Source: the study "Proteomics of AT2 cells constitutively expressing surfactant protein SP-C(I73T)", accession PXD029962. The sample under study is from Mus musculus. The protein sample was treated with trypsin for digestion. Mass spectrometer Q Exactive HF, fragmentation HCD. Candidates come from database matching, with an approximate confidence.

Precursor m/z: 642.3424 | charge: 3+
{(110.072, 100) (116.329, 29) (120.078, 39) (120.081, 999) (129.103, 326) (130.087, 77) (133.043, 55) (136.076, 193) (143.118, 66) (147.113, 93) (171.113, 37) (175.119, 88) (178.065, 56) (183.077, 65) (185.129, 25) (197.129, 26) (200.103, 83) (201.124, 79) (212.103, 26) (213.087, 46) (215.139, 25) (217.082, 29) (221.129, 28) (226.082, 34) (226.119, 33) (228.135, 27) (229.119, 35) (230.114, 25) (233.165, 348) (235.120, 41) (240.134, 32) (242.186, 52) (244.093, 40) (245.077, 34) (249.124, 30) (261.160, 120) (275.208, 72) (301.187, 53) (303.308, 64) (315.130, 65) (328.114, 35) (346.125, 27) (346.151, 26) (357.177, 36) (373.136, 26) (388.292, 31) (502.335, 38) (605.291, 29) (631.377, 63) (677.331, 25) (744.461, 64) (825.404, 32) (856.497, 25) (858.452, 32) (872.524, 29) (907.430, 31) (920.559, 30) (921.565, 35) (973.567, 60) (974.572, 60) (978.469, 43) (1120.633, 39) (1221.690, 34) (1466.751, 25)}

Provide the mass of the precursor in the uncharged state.
It is 1924.005 Da, since (m/z − 1.00728) × 3 gives that value.

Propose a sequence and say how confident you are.
* FLAQDETFTQLENLKK, probability 99%

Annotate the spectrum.
120.081 Imm-F; 233.165 a2+; 129.103 y1-H2O+; 261.160 b2+; 147.113 y1+; 200.103 int AQ; 130.087 y1-NH3+; 275.208 y2+; 315.130 int AQD; 744.461 y6+; 631.377 y5+; 974.572 y8+ iso1; 973.567 y8+; 242.186 int LK; 244.093 int QD; 1120.633 y9+; 502.335 y4+; 357.177 int LEN; 328.114 int DET-H2O; 245.077 int DE; 1221.690 y10+; 388.292 y3+; 249.124 int TF; 872.524 y7+; 217.082 int DE-CO; 221.129 int TF-CO; 346.125 int DET; 228.135 int NL; 212.103 int TQ-H2O; 373.136 int QDE; 230.114 int TQ; 185.129 int LA